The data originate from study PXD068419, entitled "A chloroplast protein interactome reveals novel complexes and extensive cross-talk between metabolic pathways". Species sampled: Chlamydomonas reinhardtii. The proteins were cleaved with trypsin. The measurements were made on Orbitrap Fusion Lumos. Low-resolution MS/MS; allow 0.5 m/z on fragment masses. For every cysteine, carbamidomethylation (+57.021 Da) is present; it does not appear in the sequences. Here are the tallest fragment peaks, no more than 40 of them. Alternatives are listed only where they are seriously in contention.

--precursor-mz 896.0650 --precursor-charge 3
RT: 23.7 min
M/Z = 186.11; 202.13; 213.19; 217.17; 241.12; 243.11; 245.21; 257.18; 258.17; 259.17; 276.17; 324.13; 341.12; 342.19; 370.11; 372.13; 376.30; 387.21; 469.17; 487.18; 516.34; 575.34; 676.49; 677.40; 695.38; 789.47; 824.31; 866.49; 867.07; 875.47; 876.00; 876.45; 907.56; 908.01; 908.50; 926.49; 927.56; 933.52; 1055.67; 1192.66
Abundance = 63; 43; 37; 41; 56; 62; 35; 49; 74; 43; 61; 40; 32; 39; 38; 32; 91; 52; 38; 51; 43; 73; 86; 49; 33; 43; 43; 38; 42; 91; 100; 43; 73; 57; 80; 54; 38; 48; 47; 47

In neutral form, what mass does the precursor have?
2685.173 Da, where the mass equals 3 times (m/z − 1.00728).

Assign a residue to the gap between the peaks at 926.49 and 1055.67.
The peaks are 129.18 apart, matching glutamate (E) with residue mass 129.04.

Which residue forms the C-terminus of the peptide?
K = lysine.

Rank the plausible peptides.
SGGGQENQDPFETM[Oxidation]HEHLTAQTQK (high, 99%)

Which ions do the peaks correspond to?
- 202.13: b3
- 241.12: b4-H2O
- 257.18: y2-H2O
- 376.30: y3
- 387.21: b5
- 516.34: b6
- 575.34: y5
- 676.49: y6
- 677.40: y6 13C
- 789.47: y7
- 907.56: y15++
- 926.49: y8
- 927.56: y8 13C
- 1055.67: y9
- 1192.66: y10

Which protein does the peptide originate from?
Uncharacterized protein (CHLRE_07g350950v5, A0A2K3DLC4), residues 97 to 120.